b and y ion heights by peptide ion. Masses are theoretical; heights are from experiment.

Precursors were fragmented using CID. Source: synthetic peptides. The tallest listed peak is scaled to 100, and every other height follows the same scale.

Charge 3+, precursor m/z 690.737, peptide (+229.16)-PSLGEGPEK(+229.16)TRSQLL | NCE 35
414.255 13 b(2)
527.339 15 b(3)
537.845 52 y(7)^2
584.361 27 b(4)
602.367 4 y(8)^2
616.378 10 y(5)
650.893 21 y(9)^2
677.393 12 b(9)^2
679.404 100 y(10)^2
713.403 85 b(5)
717.425 10 y(6)
727.916 12 b(10)^2
743.925 8 y(11)^2
770.425 21 b(6)
772.436 42 y(12)^2
805.967 4 b(11)^2
828.978 19 y(13)^2
849.483 6 b(12)^2
867.477 2 b(7)
872.494 17 y(14)^2
913.512 12 b(13)^2
970.054 2 b(14)^2
996.520 17 b(8)
1074.683 4 y(7)
1203.726 4 y(8)
1300.779 2 y(9)
1357.800 6 y(10)

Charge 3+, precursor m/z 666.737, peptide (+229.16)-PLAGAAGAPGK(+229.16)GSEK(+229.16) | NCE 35
327.223 2 b(1)
376.276 31 y(1)
440.307 34 b(2)
503.818 11 y(5)^2
505.318 6 y(2)
511.344 38 b(3)
532.329 5 y(6)^2
568.366 19 b(4)
580.856 100 y(7)^2
592.350 10 y(3)
616.374 24 y(8)^2
639.403 47 b(5)
644.885 78 y(9)^2
649.372 35 y(4)
675.419 11 b(11)^2
680.403 29 y(10)^2
703.930 7 b(12)^2
710.440 22 b(6)
715.922 15 y(11)^2
744.433 98 y(12)^2
747.446 8 b(13)^2
767.461 31 b(7)
779.951 47 y(13)^2
811.967 25 b(14)^2
836.493 20 y(14)^2
838.498 47 b(8)
935.551 2 b(9)
992.573 2 b(10)
1006.630 8 y(5)
1063.651 4 y(6)
1160.704 31 y(7)
1231.741 2 y(8)
1288.763 6 y(9)
1359.800 3 y(10)
1487.858 1 y(12)

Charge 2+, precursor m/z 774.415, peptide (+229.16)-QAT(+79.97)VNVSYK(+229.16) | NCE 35
358.229 1 b(1)
376.276 1 y(1)
626.371 2 y(3)
725.440 100 y(4)
839.482 3 y(5)
922.460 1 b(6)
938.551 7 y(6)

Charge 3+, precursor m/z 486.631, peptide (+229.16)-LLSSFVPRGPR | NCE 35
175.119 7 y(1)
243.151 1 y(4)^2
272.172 2 y(2)
291.677 11 y(5)^2
329.193 10 y(3)
341.211 4 y(6)^2
343.254 11 b(1)
414.746 7 y(7)^2
456.338 11 b(2)
458.262 13 y(8)^2
501.778 10 y(9)^2
543.370 10 b(3)
558.320 31 y(10)^2
565.350 100 b(8)^2
582.347 26 y(5)
593.861 5 b(9)^2
630.402 29 b(4)
642.387 25 b(10)^2
681.415 4 y(6)
777.471 51 b(5)
828.484 1 y(7)
876.539 11 b(6)
915.516 1 y(8)